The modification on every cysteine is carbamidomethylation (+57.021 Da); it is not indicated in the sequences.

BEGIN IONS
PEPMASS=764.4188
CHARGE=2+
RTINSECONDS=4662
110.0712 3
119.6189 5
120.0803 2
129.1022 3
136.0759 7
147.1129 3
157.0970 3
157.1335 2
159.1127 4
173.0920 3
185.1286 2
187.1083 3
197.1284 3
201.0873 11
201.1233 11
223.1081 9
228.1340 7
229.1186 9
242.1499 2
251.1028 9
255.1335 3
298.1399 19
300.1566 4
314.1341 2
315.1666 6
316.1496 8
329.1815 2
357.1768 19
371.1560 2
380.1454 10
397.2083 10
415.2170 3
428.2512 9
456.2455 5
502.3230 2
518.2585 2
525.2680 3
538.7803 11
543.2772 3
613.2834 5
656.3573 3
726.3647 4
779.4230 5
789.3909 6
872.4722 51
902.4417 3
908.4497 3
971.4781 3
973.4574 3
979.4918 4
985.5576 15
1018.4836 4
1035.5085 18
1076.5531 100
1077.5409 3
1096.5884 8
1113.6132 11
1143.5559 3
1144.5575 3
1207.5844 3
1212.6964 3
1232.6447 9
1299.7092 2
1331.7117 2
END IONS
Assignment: DLSVQLPSADLELK (99%)
PTMs: none
Chemical formula: C67H114N16O24
Error: +2.5 ppm
Explained intensity: 39%
Bond coverage: 7 of 13
Protein: AHNAK nucleoprotein 2 (Ahnak2, A0A7N9VR94)
Species: Mus musculus
Cleavage: one end was not made by the enzyme
Order taken from the database: D1-L2, P7-D10, L11-L13
Peak labels: [(872.4722, "y8"), (298.1399, "b3-H2O"), (985.5576, "y9"), (1113.6132, "y10"), (201.1233, "a2"), (397.2083, "b4-H2O"), (229.1186, "b2"), (428.2512, "int LSVQ"), (316.1496, "b3"), (1096.5884, "y10-NH3"), (315.1666, "int SVQ"), (613.2834, "int PSADLE"), (300.1566, "int ADL"), (543.2772, "b5"), (129.1022, "y1-H2O"), (656.3573, "b6"), (525.2680, "b5-H2O"), (415.2170, "b4"), (1212.6964, "y11"), (147.1129, "y1"), (371.1560, "int PSAD"), (502.3230, "y4"), (1299.7092, "y12")]

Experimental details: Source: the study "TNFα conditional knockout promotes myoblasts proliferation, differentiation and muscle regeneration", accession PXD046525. Species of origin: Mus musculus. Experimental condition: material: primary myoblasts; genotype: floxed control (Tnf flox); time: 2 days differentiation; extract: nuclear protein fraction. Proteolysis: trypsin. How were the spectra acquired? On Orbitrap Exploris 480, using HCD.